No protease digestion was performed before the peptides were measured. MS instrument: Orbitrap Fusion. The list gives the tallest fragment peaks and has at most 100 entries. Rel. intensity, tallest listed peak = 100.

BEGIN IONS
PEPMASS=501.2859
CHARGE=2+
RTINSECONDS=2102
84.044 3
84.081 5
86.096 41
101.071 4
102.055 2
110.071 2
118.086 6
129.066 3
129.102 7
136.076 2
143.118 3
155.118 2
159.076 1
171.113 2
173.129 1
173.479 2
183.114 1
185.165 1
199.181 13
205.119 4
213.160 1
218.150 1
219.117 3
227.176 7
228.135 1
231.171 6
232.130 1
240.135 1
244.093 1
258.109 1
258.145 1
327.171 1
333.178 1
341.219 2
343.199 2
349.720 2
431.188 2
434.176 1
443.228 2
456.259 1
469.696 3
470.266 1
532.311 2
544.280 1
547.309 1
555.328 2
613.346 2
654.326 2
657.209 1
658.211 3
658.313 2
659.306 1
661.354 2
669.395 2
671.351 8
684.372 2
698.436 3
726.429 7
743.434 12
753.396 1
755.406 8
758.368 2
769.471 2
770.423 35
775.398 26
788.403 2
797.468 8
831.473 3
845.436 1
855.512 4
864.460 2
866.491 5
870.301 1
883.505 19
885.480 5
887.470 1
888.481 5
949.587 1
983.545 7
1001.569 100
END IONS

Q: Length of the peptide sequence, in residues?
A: It contains 9 residues.

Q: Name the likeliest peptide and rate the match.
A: LLNEKATNV
Confidence: secure, 99%

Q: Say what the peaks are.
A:
immonium E-18: 84.044
immonium K-17: 84.081
immonium L/I: 86.096
immonium E: 102.055
y1: 118.086
a2: 199.181
b2: 227.176
y2: 232.130
y5-17^2+: 258.145
y3: 333.178
b3: 341.219
int(NEKA): 443.228
b4: 470.266
y5: 532.311
y6: 661.354
b6: 669.395
y7-17: 758.368
y7: 775.398
y8: 888.481
parent: 1001.569
Likely co-fragmented peptide: KQQASQVLV [z=2] - y2 231.171, b4 456.259, b6 671.351, b7 770.423, b8 883.505